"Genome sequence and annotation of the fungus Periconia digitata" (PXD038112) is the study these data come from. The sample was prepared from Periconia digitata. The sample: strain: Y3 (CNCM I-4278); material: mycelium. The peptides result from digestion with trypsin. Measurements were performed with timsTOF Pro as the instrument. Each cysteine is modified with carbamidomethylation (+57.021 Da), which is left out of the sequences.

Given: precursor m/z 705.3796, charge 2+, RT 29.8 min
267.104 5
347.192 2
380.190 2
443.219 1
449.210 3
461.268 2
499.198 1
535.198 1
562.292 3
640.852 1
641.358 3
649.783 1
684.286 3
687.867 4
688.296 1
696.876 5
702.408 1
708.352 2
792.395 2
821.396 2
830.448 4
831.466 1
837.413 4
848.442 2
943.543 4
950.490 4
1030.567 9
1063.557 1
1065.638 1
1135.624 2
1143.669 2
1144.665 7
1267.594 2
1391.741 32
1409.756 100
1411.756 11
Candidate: EHLSLQELIAEK (99%)
Modifications: none; Explained intensity: 65%; From protein: Probable 26S proteasome regulatory subunit p27 (PDIGIT_LOCUS12851, A0A9W4USS9); Organism: Periconia digitata; Observed mass: 1408.745 Da; Residues the ladder does not order: A10-K12
Ions assigned: y3 at 347.19 | y6 at 702.41 | y7 at 830.45 | y8 at 943.54 | y9 at 1030.57 | y10 at 1143.67 | y11 2+ at 640.85 | b2 at 267.10 | b3 at 380.19 | b6 at 708.35 | b7 at 837.41 | b8 at 950.49 | b9 at 1063.56 | b4-H2O at 449.21 | b5-H2O at 562.29 | precursor-NH3 2+ at 696.88 | precursor at 1409.76